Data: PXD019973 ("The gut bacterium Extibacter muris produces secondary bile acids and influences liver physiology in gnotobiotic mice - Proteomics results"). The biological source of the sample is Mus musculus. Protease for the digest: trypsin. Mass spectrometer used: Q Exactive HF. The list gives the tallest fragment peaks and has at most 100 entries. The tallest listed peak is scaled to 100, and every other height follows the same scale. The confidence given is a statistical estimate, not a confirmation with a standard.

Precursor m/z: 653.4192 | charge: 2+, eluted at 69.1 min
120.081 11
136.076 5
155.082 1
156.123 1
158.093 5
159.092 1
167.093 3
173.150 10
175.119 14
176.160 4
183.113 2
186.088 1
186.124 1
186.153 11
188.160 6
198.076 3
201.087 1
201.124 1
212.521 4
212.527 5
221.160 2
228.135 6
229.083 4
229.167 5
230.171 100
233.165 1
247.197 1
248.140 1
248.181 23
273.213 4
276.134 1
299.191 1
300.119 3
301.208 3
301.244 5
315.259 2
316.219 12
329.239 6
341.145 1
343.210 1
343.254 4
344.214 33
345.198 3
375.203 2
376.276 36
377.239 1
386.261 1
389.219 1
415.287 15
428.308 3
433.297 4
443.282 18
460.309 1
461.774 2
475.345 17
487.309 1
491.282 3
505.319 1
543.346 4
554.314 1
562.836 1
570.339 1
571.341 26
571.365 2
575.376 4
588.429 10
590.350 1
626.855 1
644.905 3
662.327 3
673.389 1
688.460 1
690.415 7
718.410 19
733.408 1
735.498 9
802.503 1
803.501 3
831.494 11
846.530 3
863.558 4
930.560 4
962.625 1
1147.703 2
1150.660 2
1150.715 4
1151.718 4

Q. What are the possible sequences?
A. [TMT6plex]-NVQFLVK[TMT6plex], confident

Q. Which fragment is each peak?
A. 120.081 F immonium, 228.135 internal VQ, 230.171 cleaved tag, 248.140 internal QF-28, 276.134 internal QF, 316.219 a1, 344.214 b1, 375.203 internal VQF, 376.276 y1, 389.219 internal QFL, 415.287 a2, 443.282 b2, 475.345 y2, 543.346 a3, 554.314 b3-17, 571.341 b3, 588.429 y3, 644.905 p-17^2, 690.415 a4, 718.410 b4, 735.498 y4, 803.501 a5, 831.494 b5, 846.530 y5-17, 863.558 y5, 930.560 b6, 962.625 y6

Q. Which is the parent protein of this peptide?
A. Carbamoyl-phosphate synthase [ammonia], mitochondrial (Cps1, Q8C196), residues 1241 to 1247.

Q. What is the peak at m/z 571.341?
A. The peak at m/z 571.341 belongs to b3, i.e. the first 3 residues (NVQ), charge 1+.